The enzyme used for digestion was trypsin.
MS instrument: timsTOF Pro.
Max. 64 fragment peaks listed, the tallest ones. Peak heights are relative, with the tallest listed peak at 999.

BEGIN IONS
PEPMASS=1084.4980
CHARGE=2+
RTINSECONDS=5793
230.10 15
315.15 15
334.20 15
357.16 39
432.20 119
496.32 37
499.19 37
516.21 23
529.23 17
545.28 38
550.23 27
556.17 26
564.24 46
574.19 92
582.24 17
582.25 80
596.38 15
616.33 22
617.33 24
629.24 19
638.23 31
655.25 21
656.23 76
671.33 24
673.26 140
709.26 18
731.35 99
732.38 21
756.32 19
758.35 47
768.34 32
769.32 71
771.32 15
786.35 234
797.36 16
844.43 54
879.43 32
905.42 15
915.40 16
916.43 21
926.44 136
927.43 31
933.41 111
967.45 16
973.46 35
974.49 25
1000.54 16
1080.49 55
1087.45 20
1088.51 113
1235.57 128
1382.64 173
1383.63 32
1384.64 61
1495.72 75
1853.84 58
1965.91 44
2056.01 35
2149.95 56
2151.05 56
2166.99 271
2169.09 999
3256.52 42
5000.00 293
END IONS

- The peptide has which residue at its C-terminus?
  Arginine (R).

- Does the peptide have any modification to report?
  Yes, namely carbamidomethylation on C5 and carbamidomethylation on C16.

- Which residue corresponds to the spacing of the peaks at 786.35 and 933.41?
  The step is 147.06; phenylalanine (F) has residue mass 147.07 and matches it.

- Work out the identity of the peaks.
  m/z 432.20: y3
m/z 545.28: y4
m/z 616.33: y5
m/z 731.35: y6
m/z 844.43: y7
m/z 973.46: y8
m/z 1088.51: y9
m/z 1235.57: y10
m/z 1382.64: y11
m/z 1495.72: y12
m/z 926.44: y15++
m/z 1965.91: y16
m/z 574.19: b5
m/z 673.26: b6
m/z 786.35: b7
m/z 933.41: b8
m/z 1080.49: b9
m/z 655.25: b6-H2O
m/z 656.23: b6-NH3
m/z 768.34: b7-H2O
m/z 769.32: b7-NH3
m/z 915.40: b8-H2O
m/z 758.35: a7
m/z 905.42: a8
m/z 357.16: internal PC[Carbamidomethyl]V

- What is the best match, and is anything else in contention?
  DSNPC[Carbamidomethyl]VIFFDEIDALC[Carbamidomethyl]PR
Est. probability: 99%

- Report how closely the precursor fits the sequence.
  m/z (calc) = 1084.4930; error = +4.6 ppm.

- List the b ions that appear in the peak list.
  b5, b6, b7, b8 and b9.

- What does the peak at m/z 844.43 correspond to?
  m/z 844.43 is labelled y7, which refers to the last 7 residues (IDALCPR), charge 1+.